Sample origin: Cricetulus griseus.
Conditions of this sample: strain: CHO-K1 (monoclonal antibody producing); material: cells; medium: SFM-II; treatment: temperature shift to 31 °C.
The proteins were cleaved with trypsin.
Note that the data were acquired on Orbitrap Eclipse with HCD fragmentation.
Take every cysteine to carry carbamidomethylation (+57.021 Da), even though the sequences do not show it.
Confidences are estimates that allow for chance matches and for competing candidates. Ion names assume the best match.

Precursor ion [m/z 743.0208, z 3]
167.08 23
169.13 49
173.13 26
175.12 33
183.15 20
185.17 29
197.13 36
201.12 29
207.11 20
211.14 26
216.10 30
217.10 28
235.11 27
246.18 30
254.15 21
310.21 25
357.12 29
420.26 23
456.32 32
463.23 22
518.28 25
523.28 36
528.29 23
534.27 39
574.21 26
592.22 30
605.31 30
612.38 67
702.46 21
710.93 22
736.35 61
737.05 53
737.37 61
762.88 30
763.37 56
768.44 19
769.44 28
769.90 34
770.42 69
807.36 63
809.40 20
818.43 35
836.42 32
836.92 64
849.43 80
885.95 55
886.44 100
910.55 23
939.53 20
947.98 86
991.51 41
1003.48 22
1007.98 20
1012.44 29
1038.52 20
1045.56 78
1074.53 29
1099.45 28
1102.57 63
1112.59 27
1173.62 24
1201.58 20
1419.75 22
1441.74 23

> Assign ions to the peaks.
ion	m/z
y7	849.43
y9	1045.56
y10	1102.57
y6	736.35
internal PPPGNA	534.27
y9(2+)	523.28
y16(2+)	818.43
y15(2+)	769.90
y5	605.31
b5	592.22
b3-NH3	357.12
b5-H2O	574.21
y4	518.28
internal PVI	310.21
y11	1173.62
y14	1441.74
internal PPPGN	463.23
internal GPV	254.15

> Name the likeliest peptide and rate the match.
1) QMNMSPPPGNAGPVIMSLEEK (high)

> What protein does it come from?
Polyadenylate-binding protein 2 (Pabpn1, A0A8C2MNX0), residues 142 to 162; the same sequence is also encoded elsewhere (other genes: 1).